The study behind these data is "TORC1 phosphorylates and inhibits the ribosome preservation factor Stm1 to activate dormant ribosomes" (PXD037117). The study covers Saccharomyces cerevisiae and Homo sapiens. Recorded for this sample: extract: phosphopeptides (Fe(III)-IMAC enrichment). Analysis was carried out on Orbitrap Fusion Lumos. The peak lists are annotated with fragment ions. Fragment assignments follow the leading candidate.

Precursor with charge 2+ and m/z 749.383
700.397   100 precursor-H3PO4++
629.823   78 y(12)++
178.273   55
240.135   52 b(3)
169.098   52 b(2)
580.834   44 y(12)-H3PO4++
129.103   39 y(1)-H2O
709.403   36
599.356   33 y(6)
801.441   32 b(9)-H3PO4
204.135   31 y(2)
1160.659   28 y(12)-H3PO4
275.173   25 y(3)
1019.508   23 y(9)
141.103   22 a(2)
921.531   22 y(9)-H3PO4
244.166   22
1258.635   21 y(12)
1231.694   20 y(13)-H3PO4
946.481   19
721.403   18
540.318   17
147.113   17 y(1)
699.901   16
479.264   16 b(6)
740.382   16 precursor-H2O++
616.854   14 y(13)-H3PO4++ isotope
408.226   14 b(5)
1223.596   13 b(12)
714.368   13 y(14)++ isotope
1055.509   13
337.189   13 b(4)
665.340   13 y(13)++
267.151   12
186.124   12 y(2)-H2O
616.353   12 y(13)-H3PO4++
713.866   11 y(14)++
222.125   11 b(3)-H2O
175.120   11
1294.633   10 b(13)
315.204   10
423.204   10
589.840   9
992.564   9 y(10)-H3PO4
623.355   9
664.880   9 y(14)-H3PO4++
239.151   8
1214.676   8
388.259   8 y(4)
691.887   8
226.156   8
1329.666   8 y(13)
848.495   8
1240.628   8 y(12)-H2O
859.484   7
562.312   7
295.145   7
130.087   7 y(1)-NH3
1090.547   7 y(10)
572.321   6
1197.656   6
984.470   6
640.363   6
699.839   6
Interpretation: APAPAAPRS(ph)PNLAGK (prob. 99%)
Molecular formula: C62H105N20O21P | Intensity explained: 71% | Bond coverage: 11 of 14